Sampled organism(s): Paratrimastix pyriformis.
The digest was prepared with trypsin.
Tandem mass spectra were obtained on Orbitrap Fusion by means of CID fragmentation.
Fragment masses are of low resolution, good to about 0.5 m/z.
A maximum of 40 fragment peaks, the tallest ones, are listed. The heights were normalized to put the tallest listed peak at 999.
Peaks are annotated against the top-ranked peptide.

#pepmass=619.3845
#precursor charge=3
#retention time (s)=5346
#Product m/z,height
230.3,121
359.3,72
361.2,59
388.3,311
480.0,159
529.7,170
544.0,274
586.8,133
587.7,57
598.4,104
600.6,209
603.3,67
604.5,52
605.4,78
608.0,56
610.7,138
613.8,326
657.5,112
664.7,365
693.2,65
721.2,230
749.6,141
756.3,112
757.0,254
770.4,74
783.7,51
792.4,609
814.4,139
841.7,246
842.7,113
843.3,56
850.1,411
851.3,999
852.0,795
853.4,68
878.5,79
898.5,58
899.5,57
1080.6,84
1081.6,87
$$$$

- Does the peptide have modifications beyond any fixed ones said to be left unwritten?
  Yes, it has a TMT 6/10/11-plex tag on the N-terminus and a TMT 6/10/11-plex tag on K3.

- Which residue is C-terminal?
  Arginine, written R.

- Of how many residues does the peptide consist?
  Number of residues: 12.

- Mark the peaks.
  657.5 → y6
770.4 → y7 +L
898.5 → y8 +Q
693.2 → y10^2+ +K[TMT6plex]E
749.6 → y11^2+ +I
359.3 → b1 +[TMT6plex]-E
480.0 → b4^2+ +IK[TMT6plex]E
544.0 → b5^2+ +Q
600.6 → b6^2+ +L
664.7 → b7^2+ +Q
721.2 → b8^2+ +L
756.3 → b9^2+ +A
792.4 → b10^2+ +A
841.7 → b11^2+ +V
613.8 → p-H2O^3+

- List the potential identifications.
  - [TMT6plex]-EIK[TMT6plex]EQLQLAAVR (confidence 99%)

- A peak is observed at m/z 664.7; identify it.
  The annotation at m/z 664.7 is b7^2+, which stands for the first 7 residues (EIKEQLQ), charge 2+.

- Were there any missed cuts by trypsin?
  n = 1; after K3.